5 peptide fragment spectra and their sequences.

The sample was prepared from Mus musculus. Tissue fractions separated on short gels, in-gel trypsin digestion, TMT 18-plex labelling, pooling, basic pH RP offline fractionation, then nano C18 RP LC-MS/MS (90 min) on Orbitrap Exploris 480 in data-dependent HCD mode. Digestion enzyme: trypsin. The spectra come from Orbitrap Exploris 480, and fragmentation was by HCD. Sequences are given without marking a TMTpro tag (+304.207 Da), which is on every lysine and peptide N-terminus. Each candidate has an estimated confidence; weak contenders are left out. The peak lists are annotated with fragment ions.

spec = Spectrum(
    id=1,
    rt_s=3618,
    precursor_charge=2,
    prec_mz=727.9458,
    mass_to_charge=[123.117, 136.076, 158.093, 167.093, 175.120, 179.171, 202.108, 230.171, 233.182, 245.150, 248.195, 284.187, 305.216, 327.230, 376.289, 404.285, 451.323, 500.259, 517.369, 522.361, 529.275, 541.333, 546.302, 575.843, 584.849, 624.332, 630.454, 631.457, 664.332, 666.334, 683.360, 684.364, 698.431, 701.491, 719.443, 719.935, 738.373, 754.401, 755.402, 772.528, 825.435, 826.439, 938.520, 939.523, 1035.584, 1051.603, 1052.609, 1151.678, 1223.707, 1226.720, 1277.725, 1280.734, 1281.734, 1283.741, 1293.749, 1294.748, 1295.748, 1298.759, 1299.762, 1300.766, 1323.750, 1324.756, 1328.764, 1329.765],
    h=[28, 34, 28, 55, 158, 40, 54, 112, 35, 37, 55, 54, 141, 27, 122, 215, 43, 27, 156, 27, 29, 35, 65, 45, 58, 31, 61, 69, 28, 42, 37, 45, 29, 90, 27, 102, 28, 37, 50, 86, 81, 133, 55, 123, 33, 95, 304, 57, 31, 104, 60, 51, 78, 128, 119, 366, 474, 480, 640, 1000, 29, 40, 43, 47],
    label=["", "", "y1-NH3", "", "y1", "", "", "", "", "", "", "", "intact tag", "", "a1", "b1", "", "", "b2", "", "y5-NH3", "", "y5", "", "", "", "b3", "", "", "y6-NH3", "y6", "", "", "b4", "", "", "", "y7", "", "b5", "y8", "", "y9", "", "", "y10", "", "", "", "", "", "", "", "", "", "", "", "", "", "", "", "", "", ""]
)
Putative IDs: {"VLIAAHGNSLR": "99%"}
Theoretical neutral mass: 1453.8690 Da

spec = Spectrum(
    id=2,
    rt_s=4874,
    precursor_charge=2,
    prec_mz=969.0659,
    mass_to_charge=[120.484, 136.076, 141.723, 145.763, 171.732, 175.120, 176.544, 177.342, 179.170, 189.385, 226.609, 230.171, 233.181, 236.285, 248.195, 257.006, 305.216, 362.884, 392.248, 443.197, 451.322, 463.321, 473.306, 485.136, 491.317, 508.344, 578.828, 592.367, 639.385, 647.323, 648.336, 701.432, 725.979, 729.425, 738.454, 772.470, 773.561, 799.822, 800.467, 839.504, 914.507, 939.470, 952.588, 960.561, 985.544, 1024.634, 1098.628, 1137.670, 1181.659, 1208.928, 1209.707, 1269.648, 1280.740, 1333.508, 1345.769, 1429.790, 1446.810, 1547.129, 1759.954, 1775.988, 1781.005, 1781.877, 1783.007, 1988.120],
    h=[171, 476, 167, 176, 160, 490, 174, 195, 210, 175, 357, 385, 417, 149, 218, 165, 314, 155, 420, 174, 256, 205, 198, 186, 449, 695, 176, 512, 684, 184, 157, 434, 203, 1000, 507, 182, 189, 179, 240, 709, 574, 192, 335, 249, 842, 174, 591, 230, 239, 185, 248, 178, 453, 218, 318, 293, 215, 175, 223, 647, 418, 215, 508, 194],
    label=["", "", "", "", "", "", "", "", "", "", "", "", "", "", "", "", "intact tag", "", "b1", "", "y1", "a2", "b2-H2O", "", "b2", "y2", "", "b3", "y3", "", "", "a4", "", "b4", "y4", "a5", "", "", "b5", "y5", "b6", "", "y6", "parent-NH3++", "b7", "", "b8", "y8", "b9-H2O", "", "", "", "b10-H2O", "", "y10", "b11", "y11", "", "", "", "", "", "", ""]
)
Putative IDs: {"SVTHANALTVMGK": "99%"}
Theoretical neutral mass: 1936.1061 Da

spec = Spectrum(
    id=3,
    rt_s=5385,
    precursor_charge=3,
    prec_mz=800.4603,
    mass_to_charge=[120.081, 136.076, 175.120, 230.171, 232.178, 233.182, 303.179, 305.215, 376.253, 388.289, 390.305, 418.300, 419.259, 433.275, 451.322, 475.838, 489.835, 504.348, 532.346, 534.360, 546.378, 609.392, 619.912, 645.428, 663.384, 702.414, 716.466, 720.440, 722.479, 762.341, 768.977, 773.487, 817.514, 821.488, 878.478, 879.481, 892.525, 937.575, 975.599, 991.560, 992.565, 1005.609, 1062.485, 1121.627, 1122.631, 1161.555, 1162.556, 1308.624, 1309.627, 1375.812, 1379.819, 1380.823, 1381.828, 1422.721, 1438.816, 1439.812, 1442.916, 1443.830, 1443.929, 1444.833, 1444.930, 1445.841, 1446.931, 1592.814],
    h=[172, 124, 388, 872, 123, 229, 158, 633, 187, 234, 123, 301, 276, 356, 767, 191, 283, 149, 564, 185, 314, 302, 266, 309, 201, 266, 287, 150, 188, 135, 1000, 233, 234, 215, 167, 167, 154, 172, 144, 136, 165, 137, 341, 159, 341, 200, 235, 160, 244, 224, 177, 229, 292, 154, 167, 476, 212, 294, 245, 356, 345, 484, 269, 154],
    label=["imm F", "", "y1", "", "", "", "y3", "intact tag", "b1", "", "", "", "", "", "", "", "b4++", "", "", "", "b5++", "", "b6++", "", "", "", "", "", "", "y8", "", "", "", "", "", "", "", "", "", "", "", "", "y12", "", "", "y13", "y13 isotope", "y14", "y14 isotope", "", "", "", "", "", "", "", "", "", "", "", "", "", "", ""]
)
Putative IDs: {"AKGILFVGSGVSGGEEGAR": "90%"}
Theoretical neutral mass: 2398.3466 Da

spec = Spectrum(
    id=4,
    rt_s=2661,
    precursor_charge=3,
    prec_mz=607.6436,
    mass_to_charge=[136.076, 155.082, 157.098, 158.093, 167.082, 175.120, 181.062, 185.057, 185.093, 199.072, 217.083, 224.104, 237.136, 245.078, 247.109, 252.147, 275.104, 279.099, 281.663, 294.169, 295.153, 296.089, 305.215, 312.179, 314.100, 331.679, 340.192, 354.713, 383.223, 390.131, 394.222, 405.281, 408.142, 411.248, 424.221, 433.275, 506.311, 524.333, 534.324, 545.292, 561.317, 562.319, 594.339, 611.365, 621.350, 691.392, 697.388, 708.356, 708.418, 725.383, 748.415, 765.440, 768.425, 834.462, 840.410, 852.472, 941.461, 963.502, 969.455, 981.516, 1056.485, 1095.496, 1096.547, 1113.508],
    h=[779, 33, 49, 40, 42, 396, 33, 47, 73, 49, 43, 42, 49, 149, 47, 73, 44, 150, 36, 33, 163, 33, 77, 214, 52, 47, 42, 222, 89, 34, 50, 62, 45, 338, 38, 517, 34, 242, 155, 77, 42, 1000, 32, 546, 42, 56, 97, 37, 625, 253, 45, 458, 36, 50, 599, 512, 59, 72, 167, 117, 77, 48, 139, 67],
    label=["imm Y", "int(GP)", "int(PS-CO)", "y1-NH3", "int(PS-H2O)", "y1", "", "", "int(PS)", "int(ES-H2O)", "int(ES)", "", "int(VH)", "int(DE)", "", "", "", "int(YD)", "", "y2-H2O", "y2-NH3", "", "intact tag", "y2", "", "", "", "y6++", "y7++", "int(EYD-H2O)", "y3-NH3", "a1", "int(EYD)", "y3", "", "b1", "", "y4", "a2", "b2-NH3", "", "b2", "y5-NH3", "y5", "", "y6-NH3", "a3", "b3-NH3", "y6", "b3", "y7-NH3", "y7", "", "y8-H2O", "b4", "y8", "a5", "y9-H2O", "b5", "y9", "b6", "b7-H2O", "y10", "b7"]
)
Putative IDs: {"QEYDESGPSIVHR": "99%"}
Theoretical neutral mass: 1819.9025 Da

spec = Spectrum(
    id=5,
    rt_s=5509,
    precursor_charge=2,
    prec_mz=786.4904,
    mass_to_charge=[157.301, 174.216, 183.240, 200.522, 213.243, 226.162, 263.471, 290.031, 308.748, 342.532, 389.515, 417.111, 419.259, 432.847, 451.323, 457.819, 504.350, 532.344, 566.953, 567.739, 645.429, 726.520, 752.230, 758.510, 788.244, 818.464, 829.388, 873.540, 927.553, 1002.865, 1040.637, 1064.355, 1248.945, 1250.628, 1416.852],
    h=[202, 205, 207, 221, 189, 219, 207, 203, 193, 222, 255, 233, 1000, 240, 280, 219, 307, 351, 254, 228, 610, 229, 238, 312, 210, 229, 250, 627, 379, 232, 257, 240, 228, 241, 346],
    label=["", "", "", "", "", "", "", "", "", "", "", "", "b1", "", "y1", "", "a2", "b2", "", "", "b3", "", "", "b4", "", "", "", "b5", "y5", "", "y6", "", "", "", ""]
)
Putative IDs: {"NILIDFTK": "85%"}
Theoretical neutral mass: 1570.9580 Da